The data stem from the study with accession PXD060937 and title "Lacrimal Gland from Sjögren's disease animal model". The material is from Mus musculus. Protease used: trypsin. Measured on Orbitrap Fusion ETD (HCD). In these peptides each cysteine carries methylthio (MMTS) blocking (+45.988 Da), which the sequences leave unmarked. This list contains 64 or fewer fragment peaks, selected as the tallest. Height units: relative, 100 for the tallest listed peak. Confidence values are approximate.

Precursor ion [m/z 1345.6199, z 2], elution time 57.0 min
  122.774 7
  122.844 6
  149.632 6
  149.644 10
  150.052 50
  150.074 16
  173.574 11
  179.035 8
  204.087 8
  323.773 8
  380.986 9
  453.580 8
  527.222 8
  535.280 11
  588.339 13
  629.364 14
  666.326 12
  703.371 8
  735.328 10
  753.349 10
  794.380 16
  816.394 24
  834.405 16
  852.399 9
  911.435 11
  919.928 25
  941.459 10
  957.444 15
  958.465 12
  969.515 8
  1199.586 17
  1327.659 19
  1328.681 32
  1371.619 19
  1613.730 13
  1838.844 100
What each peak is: y5 535.280, y6 666.326, y7 794.380, y8 957.444, y10 1199.586, y12 1371.619, y14 1613.730, y16 1838.844, y16^2+ 919.928, b7 753.349, b8 852.399, b7-H2O 735.328, b8-H2O 834.405
Suggested sequence: TTTYTQGVPQNQGDLEYQMSTTAR
Probability: 90%
Molecular formula: C112H176N32O43S; Precursor mass error: -1.4 ppm; Explained intensity: 47%; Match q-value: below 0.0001; Protein: Junction plakoglobin (Jup, Q02257); Residues: 58-81; Order not fixed by the main ion series: T1-G7, P9-Q10, N11-Q12, G13-D14, L15-E16, S20-R24